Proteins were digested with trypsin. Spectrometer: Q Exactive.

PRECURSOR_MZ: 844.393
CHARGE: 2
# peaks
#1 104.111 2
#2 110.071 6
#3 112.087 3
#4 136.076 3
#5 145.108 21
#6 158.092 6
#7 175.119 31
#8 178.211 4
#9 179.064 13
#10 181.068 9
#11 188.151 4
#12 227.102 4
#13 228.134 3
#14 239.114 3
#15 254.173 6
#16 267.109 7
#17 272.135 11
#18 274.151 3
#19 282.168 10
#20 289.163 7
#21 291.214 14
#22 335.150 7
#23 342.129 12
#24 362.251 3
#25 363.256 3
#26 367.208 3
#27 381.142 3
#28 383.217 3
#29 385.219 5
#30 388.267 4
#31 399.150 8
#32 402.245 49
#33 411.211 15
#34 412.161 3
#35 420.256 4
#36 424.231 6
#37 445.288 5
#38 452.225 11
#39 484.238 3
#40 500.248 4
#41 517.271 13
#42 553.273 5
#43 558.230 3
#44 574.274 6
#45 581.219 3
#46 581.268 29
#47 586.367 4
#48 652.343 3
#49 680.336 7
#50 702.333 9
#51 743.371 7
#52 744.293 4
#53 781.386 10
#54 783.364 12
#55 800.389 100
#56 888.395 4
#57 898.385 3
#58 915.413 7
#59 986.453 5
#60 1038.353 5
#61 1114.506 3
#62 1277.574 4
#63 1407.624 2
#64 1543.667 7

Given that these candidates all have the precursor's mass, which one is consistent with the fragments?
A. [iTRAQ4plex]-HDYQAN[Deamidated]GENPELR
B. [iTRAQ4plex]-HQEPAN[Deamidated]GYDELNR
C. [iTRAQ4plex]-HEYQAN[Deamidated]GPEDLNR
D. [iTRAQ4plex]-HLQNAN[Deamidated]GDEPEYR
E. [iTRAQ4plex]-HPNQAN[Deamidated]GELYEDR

[iTRAQ4plex]-HEYQAN[Deamidated]GPEDLNR, listed as C.

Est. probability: 99%
Matched peaks: immonium H = 110.071 | immonium R-17 = 112.087 | immonium Y = 136.076 | whole tag = 145.108 | y(1)-17 = 158.092 | y(1) = 175.119 | int(PE) = 227.102 | int(LN) = 228.134 | a(1) = 254.173 | y(2)-17 = 272.135 | b(1) = 282.168 | y(2) = 289.163 | int(PED) = 342.129 | a(2) = 383.217 | y(3)-17 = 385.219 | int(N[Deamidated]GPE) = 399.150 | y(3) = 402.245 | b(2) = 411.211 | y(4)-17 = 500.248 | y(4) = 517.271 | b(3) = 574.274 | b(4) = 702.333 | y(6) = 743.371 | y(7)-17 = 783.364 | y(7) = 800.389 | b(6) = 888.395 | y(8)-17 = 898.385 | y(8) = 915.413 | y(9) = 986.453 | y(10) = 1114.506 | y(11) = 1277.574